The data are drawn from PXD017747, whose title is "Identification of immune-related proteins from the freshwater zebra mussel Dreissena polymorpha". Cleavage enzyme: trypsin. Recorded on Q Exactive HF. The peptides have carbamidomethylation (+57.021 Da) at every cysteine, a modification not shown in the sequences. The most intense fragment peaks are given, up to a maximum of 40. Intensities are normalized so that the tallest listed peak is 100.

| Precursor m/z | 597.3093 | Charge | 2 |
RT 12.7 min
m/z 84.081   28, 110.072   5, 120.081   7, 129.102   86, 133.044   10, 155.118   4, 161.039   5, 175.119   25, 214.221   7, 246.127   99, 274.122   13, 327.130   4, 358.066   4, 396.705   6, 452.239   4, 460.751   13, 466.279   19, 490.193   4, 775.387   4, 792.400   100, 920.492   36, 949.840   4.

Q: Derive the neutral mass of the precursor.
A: The expression (m/z − 1.00728) × 2 evaluates to 1192.604 Da.

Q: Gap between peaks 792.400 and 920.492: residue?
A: Measured gap 128.092 versus residue mass 128.095: a match to lysine (K).

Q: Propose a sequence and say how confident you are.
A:
- CIKPNDYKR (prob. 95%)

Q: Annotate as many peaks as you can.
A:
84.081  immonium K-NH3
133.044  a_1
175.119  y_1
246.127  a_2
274.122  b_2
327.130  internal PND
396.705  y_6 2+
452.239  y_7-NH3 2+
460.751  y_7 2+
466.279  y_3
490.193  internal PNDY
792.400  y_6
920.492  y_7